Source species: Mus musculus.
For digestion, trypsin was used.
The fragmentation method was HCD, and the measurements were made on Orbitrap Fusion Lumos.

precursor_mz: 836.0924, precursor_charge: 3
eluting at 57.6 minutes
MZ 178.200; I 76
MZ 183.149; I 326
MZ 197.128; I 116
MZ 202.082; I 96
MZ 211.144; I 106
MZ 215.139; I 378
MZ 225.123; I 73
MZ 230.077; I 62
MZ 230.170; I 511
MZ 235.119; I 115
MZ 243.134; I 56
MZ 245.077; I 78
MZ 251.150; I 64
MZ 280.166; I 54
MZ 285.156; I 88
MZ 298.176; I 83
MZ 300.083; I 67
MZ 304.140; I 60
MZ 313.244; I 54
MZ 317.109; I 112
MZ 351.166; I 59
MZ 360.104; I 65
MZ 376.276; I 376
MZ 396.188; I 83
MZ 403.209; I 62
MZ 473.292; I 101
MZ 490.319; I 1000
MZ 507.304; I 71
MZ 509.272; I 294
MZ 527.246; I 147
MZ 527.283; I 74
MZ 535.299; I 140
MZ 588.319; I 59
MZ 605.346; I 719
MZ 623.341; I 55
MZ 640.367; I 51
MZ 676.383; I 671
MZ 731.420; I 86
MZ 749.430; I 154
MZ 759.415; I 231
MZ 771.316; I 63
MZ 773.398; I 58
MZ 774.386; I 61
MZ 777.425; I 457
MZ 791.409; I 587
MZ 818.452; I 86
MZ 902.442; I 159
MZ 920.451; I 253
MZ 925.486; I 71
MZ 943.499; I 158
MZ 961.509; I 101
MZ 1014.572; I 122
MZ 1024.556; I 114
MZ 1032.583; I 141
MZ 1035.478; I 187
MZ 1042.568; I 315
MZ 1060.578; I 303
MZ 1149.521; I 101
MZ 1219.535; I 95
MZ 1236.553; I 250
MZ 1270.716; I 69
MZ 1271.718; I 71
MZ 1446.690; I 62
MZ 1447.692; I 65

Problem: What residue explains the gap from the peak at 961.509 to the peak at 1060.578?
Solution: They sit 99.069 apart, and that matches valine (V) (residue mass 99.068).

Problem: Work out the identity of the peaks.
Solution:
ion	m/z
internal-PI-CO	183.15
internal-VP	197.13
internal-SN	202.08
internal-PI	211.14
a2	215.14
b2-H2O	225.12
internal-ND	230.08
cleaved tag	230.17
internal-HP	235.12
b2	243.13
internal-DE	245.08
internal-LH	251.15
internal-PIS-H2O	280.17
internal-IGN	285.16
internal-PIS	298.18
internal-SND	317.11
internal-DED	360.10
y1	376.28
b4-H2O	396.19
y2-NH3	473.29
y2	490.32
b5-H2O	509.27
internal-PISND	527.25
b5	527.28
y3-NH3	588.32
y3	605.35
b6-NH3	623.34
b6	640.37
y4	676.38
a7	749.43
b7-H2O	759.42
y5-NH3	774.39
b7	777.43
y5	791.41
y6-H2O	902.44
y6	920.45
b9-H2O	943.50
b9	961.51
a10	1032.58
y7	1035.48
b10-H2O	1042.57
b10	1060.58
y8	1149.52
y9-NH3	1219.54
y9	1236.55
b12	1270.72
b12 isotope	1271.72
y11	1446.69
y11 isotope	1447.69

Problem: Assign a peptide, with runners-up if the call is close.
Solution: EIGNLLHPSVPISNDEDADNK(tmt)
Confidence: 0.99

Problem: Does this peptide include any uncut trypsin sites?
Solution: Missed cleavages: none.